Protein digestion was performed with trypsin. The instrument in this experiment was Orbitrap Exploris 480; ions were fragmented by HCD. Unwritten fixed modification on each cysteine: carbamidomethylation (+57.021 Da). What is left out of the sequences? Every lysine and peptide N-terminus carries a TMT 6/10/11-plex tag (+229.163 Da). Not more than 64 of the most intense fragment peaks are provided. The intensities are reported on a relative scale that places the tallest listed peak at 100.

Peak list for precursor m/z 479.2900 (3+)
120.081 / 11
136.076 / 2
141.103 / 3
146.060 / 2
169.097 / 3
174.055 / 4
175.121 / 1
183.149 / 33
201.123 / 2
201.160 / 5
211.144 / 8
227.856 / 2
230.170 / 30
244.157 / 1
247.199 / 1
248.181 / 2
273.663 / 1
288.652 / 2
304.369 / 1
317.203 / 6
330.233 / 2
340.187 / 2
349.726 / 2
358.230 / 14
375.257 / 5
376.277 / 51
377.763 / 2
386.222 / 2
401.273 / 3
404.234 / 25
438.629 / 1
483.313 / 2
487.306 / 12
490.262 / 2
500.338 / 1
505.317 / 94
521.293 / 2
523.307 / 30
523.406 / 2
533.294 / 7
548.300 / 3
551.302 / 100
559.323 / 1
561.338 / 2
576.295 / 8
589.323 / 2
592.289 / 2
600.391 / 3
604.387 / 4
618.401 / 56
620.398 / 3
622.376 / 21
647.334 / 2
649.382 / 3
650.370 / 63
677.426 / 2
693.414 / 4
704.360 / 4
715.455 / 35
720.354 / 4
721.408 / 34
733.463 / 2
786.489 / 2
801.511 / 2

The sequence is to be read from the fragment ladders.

In neutral form, the 3+ precursor at m/z 479.2900 has a mass of 1434.848 Da.

y series read C-terminus first; origin at water plus a proton (19.018):
y1 376.277: +357.259 = K(+229.16)
y2 505.317: +129.040 = E
y3 618.401: +113.084 = L/I
y4 715.455: +97.054 = P
y5 786.489: +71.034 = A
Gap from the last y ion to MH+: 649.37 = a gap of unknown composition

The b series is read from the N-terminus and starts from a proton (1.007):
b1 317.203: +316.196 = S with the terminal +229.16
b2 404.234: +87.031 = S
b3 551.302: +147.068 = F
b4 650.370: +99.068 = V
b5 721.408: +71.038 = A

Matched peptide: SSFVAPLEK. Calculated mass: 1434.849 Da. Caveat: nothing in these steps tells L from I.

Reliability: 0.99
Ions assigned: 120.081 (imm(F)), 141.103 (int AP-28), 169.097 (int AP), 183.149 (int PL-28), 211.144 (int PL), 230.170 (cleaved tag), 244.157 (y_2-18^2), 317.203 (b_1), 340.187 (int PLE), 358.230 (y_4^2), 376.277 (y_1), 386.222 (b_2-18), 404.234 (b_2), 487.306 (y_2-18), 505.317 (y_2), 523.307 (a_3), 533.294 (b_3-18), 551.302 (b_3), 600.391 (y_3-18), 618.401 (y_3), 622.376 (a_4), 650.370 (b_4), 693.414 (a_5), 715.455 (y_4), 721.408 (b_5), 786.489 (y_5)